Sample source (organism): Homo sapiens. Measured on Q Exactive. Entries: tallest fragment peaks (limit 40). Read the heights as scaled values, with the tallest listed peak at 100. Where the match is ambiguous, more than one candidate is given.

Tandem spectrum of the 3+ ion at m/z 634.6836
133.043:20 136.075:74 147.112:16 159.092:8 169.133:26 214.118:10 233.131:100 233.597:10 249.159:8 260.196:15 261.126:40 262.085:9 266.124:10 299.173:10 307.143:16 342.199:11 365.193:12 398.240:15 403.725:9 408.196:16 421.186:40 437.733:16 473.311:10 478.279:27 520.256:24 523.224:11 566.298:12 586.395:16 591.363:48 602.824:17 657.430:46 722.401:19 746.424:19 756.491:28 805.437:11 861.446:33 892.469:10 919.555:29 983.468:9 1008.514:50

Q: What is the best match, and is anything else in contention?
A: HQVLIMTC[+57.0215]YVALNVLK (prob. 99%)

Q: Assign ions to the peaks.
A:
y1 +K: 147.112
y2 +L: 260.196
y4 +NV: 473.311
y5 +L: 586.395
y6 +A: 657.430
y7 +V: 756.491
y8 +Y: 919.555
b2 +HQ: 266.124
b3 +V: 365.193
b4 +L: 478.279
b5 +I: 591.363
b6 +M: 722.401
b8 +TC[+57.0215]: 983.468
b7-18: 805.437
b7-17(2+): 403.725
internal-NV: 214.118
internal-TC[+57.0215]: 262.085
internal-ALN: 299.173
internal-VALN: 398.240
C(cam) immonium: 133.043
Y immonium: 136.075

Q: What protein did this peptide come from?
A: Endoribonuclease Dicer (DICER1, Q9UPY3), residues 145 to 160.

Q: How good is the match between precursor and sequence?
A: From the calculated m/z, 634.6828, an error of +1.2 ppm follows.

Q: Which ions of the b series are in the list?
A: b2, b3, b4, b5, b6 and b8.